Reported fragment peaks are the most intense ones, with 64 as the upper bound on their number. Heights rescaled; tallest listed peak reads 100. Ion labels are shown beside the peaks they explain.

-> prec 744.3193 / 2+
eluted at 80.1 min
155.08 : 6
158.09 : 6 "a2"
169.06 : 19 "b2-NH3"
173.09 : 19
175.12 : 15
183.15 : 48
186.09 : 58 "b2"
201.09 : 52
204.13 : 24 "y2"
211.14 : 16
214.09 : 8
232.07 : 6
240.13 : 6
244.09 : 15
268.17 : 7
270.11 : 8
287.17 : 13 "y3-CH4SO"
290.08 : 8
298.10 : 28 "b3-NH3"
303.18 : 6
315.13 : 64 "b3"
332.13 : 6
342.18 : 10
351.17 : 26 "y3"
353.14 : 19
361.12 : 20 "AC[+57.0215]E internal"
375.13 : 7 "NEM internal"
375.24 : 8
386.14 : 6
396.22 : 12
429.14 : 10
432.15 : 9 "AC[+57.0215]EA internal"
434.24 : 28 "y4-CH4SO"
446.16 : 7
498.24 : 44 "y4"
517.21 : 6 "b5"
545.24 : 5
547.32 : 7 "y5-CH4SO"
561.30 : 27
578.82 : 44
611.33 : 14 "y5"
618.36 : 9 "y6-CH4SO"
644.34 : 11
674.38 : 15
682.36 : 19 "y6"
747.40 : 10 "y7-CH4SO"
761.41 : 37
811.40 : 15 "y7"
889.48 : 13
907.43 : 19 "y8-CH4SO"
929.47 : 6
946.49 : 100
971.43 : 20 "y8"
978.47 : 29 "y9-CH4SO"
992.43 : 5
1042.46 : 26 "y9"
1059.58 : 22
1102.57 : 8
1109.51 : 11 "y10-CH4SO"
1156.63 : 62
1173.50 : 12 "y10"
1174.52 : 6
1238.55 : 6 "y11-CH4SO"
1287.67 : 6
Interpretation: ANEMAC[+57.0215]EAIFM[+15.9949]GK (secure)
Chemical formula: C61H98N16O21S3 | Calculated mass: 1486.6255 Da | Precursor mass error: -0.9 ppm | Share of listed intensity explained: 45% | Cleavages seen: 10 of 12 | Source protein: Uridylate kinase (pyrH, Q5LSV4) | Observed mass: 1486.624 Da
Another precursor seems to contribute: AEMPIGQSIGETVR (2+), giving 175.12 (y1) | 201.09 (b2) | 332.13 (b3) | 375.24 (y3) | 561.30 (y5) | 674.38 (y6) | 761.41 (y7) | 889.48 (y8) | 946.49 (y9) | 1059.58 (y10) | 1156.63 (y11) | 1287.67 (y12)

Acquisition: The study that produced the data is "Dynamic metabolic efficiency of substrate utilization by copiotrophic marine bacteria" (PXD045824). The study's record names Alteromonas macleodii and Ruegeria pomeroyi DSS-3. Sample conditions: strain: DSS-3; material: cells; medium: acetate. enzyme=trypsin. Spectrometer: Orbitrap Fusion.